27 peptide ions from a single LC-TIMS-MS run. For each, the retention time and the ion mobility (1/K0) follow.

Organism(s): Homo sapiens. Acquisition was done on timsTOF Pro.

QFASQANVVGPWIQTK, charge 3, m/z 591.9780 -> 1/K0 0.897, RT 65.8 min
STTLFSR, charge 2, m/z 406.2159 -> 1/K0 0.760, RT 31.4 min
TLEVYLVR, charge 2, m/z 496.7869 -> 1/K0 0.845, RT 56.0 min
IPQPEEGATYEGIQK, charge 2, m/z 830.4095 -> 1/K0 1.036, RT 43.3 min
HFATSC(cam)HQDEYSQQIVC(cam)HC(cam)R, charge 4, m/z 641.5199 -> 1/K0 0.881, RT 30.1 min
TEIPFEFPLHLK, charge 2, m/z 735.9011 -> 1/K0 1.018, RT 81.8 min
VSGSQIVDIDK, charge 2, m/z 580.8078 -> 1/K0 0.876, RT 41.0 min
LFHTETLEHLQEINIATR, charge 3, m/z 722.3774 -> 1/K0 0.895, RT 63.6 min
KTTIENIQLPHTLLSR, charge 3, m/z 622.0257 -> 1/K0 0.911, RT 59.2 min
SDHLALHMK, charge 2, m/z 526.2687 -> 1/K0 0.868, RT 21.3 min
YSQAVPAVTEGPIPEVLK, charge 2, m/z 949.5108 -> 1/K0 1.117, RT 73.4 min
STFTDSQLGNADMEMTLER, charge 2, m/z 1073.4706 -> 1/K0 1.192, RT 67.8 min
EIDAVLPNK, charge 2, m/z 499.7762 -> 1/K0 0.824, RT 40.9 min
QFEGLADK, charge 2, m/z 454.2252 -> 1/K0 0.801, RT 30.8 min
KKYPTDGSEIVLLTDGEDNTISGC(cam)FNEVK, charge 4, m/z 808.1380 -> 1/K0 0.925, RT 71.4 min
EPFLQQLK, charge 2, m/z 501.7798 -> 1/K0 0.826, RT 50.2 min
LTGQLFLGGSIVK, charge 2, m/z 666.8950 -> 1/K0 0.973, RT 70.3 min
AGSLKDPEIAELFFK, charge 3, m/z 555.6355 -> 1/K0 0.854, RT 58.6 min
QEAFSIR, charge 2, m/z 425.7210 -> 1/K0 0.797, RT 33.9 min
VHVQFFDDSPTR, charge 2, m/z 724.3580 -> 1/K0 0.987, RT 47.4 min
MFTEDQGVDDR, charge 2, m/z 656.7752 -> 1/K0 0.924, RT 34.8 min
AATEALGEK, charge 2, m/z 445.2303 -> 1/K0 0.777, RT 16.7 min
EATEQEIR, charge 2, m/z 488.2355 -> 1/K0 0.810, RT 16.6 min
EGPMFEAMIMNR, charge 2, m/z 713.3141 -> 1/K0 0.971, RT 72.2 min
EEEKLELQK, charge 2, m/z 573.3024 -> 1/K0 0.885, RT 24.2 min
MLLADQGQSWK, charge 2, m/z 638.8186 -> 1/K0 0.959, RT 49.7 min
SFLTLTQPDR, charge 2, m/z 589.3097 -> 1/K0 0.900, RT 49.7 min